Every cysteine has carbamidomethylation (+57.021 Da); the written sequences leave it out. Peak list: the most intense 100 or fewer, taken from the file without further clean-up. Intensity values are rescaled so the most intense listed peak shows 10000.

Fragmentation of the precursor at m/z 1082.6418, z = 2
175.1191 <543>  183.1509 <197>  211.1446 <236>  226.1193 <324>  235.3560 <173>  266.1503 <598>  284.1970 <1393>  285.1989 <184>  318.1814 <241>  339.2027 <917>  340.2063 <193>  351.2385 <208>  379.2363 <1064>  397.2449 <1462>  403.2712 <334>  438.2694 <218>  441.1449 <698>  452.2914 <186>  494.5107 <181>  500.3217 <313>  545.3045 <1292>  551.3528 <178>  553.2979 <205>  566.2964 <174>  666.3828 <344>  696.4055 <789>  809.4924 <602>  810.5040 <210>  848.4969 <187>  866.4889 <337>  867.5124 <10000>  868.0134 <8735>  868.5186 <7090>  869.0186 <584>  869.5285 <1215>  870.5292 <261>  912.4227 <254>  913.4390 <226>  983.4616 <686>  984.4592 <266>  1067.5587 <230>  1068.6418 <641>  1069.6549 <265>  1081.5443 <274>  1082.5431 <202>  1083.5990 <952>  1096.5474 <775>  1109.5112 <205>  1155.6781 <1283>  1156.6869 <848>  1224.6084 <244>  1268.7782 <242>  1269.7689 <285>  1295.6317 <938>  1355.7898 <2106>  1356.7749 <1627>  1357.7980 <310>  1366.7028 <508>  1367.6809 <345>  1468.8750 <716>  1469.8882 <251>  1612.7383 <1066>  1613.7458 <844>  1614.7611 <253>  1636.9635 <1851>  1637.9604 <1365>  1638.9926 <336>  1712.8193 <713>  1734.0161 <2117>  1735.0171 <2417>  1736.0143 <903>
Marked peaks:
- 175.1191: y_1 +R
- 545.3045: y_5
- 1068.6418: y_10
- 1155.6781: y_11 +S
- 1355.7898: y_13 +SI
- 1468.8750: y_14 +I
- 1636.9635: y_16 +PA
- 1734.0161: y_17 +P
- 867.5124: y_17^2
- 284.1970: b_3 +IGI
- 696.4055: b_7
- 809.4924: b_8 +I
- 183.1509: internal-IP-CO
- 211.1446: internal-IP
- 266.1503: internal-PPA
- 318.1814: internal-GIF
- 379.2363: internal-PPAI
- 285.1989: b_3 13C
- 868.0134: y_17^2 13C
- 868.5186: y_17^2 13C2
- 869.0186: y_17^2 13C3
- 1156.6869: y_11 13C
- 1469.8882: y_14 13C
- 1637.9604: y_16 13C
- 1735.0171: y_17 13C
- 1736.0143: y_17 13C2
Peptide: IGIFPPAISISSIPLLPSSVR (confidence 99%)
Mods: none
Matched intensity: 70%
Cleavages seen: 9 of 20
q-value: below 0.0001
From protein: Cytoplasmic phosphatidylinositol transfer protein 1 (PITPNC1, Q9UKF7)
Location: 249-269
Protein's organism: Homo sapiens
Precursor neutral mass: 2163.269 Da

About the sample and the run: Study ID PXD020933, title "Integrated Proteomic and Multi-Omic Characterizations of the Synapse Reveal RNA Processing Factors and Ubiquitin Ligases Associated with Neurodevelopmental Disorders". The study's record names Homo sapiens and Mus musculus. The study maps the composition of the excitatory synapse by proteomics of postsynaptic density (PSD) preparations from human iPSC-derived induced neurons and third-trimester fetal human cortex. It also maps the interactors of the neurodevelopmental disorder proteins CUL3 and DDX3X by immunoprecipitation from adult mouse cortex, with IgG as control. PSD fractionation (sucrose/Triton/deoxycholate) or antibody immunoprecipitation from cortex lysate; SDS-PAGE, gel slices trypsin-digested, peptides extracted, stage-tip desalting; nanoLC (EASY-nLC1200) on Q Exactive Plus Orbitrap. Conditions of this sample: strain: hiPSC-derived induced neurons; material: induced neurons; time: 3 weeks; extract: postsynaptic density fraction. Protein cleavage by trypsin. Fragmentation by HCD.